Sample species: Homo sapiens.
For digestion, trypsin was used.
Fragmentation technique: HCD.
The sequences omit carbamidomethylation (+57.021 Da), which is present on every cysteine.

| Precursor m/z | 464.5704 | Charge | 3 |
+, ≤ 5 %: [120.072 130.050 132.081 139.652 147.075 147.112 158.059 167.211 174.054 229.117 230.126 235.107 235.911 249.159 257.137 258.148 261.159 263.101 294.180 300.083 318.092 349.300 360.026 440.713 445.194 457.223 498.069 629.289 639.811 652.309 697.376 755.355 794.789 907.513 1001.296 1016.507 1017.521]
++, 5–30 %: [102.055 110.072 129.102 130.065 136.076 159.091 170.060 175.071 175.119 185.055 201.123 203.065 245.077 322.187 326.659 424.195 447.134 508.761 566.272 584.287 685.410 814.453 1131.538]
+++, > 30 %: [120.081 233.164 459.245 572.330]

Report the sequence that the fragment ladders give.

The 3+ precursor at m/z 464.5704 corresponds to a neutral mass of 1390.689 Da.

y ladder as read from the C-terminus, with water plus a proton (19.018) as the base:
y1 175.119: +156.101 = R
y2 322.187: +147.068 = F
y3 459.245: +137.058 = H
y4 572.330: +113.085 = L/I
y5 685.410: +113.080 = L/I
y6 814.453: +129.043 = E
y8 1016.507: +202.054 = a gap consistent with D + S
y9 1131.538: +115.031 = perhaps D
What remains between the final y ion and the whole peptide (MH+)? 260.16 = a gap consistent with F + L/I

What the steps support is <260.16><115.031><202.054>ELLHFR; they leave the rest open. Any L could be I.

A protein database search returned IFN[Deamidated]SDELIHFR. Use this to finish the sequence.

IF accounts for the 260.16 gap (calc. 260.152).
N[Deamidated] accounts for the 115.031 gap (calc. 115.027).
SD accounts for the 202.054 gap (calc. 202.059).
The peptide's calculated mass is 1390.688 Da.

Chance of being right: 0.99
Fragment ions: 120.08: imm(F) | 459.25: y3 | 572.33: y4 | 233.16: a2 | 175.12: y1 | 110.07: imm(H) | 322.19: y2 | 685.41: y5 | 508.76: y8^2 | 175.07: int N[Deamidated]S-28 | 566.27: y9^2 | 203.07: int N[Deamidated]S | 1131.54: y9 | 814.45: y6 | 245.08: int DE | 185.06: int N[Deamidated]S-18 | 102.06: imm(E) | 447.13: int N[Deamidated]SDE | 300.08: int N[Deamidated]SD-18 | 263.10: int FN[Deamidated] | 261.16: b2 | 235.11: int FN[Deamidated]-28 | 1016.51: y8 | 639.81: y10^2 | 230.13: y3^2 | 318.09: int N[Deamidated]SD | 445.19: int SDEL